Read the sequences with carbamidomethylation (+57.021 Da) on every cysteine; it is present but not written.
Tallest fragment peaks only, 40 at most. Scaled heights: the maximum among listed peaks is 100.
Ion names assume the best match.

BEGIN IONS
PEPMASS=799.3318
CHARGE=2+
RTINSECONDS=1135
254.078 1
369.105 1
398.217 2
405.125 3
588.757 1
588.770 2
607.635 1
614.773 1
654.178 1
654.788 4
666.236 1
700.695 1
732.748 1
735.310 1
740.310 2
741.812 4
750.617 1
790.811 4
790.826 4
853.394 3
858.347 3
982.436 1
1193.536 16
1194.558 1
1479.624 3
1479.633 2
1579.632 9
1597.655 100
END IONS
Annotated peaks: 398.217 is y3, 740.310 is y5, 853.394 is y6, 982.436 is y7, 1193.536 is y9, 654.788 is y10(2+), 741.812 is y12(2+), 405.125 is b4, 858.347 is b8, 588.757 is y9-NH3(2+), 790.811 is prec-NH3(2+), 1597.655 is prec
Possible identities: {"DSSDPNELY(ph)VNHK": 0.99}
Elemental formula: C64H97N18O28P; Calculated mass: 1596.6457 Da; Share of listed intensity explained: 82%; Backbone bonds with an ion: 7 of 12; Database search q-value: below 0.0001; From protein: DNA-directed RNA polymerases I and III subunit RPAC1 (POLR1C, O15160); Measured neutral mass: 1596.649 Da; Residues whose order the peaks leave open: P5-N6, Y9-V10, N11-K13

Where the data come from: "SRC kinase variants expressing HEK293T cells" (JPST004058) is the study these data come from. Sample: Homo sapiens. The protease here was trypsin.